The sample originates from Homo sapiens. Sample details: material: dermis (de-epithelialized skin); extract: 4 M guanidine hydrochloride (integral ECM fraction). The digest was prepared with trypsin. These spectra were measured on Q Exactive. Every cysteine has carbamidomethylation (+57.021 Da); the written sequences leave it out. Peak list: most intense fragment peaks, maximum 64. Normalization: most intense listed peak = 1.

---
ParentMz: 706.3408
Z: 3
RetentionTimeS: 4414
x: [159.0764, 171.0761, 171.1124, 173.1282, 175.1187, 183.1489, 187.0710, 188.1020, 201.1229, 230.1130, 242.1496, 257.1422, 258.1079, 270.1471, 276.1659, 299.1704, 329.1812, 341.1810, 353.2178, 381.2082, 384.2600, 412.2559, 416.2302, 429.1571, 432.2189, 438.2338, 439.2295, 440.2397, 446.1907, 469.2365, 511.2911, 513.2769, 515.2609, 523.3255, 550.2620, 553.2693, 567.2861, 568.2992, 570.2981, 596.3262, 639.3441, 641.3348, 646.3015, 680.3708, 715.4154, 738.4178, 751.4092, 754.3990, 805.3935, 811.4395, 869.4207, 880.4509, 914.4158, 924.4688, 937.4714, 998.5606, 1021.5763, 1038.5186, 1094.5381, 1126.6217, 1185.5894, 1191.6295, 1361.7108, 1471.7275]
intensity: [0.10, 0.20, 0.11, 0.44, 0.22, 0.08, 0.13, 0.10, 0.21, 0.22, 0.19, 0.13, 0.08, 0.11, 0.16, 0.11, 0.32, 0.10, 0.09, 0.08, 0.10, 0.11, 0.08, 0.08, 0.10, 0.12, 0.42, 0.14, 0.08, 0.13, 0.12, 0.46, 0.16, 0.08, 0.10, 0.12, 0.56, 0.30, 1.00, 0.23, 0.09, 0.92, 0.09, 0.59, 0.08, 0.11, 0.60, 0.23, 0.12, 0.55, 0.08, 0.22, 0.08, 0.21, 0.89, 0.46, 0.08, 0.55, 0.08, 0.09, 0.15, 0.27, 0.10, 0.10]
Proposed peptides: {"SLQWMAGGTFTGEALQYTR": "firm"}
Formula: C94H141N25O29S
Calculated mass: 2116.0048 Da
Precursor error: -2.0 ppm
Source protein: Collagen alpha-1(VI) chain (COL6A1, P12109)
Measured neutral mass: 2116.001 Da
Residues the ladder does not order: S1-L2, A6-T9
Interpreted peaks:
- 937.4714: y8
- 751.4092: y6
- 680.3708: y5
- 567.2861: y4
- 1038.5186: y9
- 173.1282: a2
- 439.2295: y3
- 329.1812: b3
- 175.1187: y1
- 880.4509: y7
- 201.1229: b2
- 242.1496: LQ internal
- 276.1659: y2
- 515.2609: b4
- 1185.5894: y10
- 187.0710: GE internal
- 469.2365: y8(2+)
- 1471.7275: y14
- 550.2620: y4-NH3
- 159.0764: GT internal
- 432.2189: y7-NH3(2+)
- 646.3015: b5
- 914.4158: b9-H2O
- 258.1079: GEA internal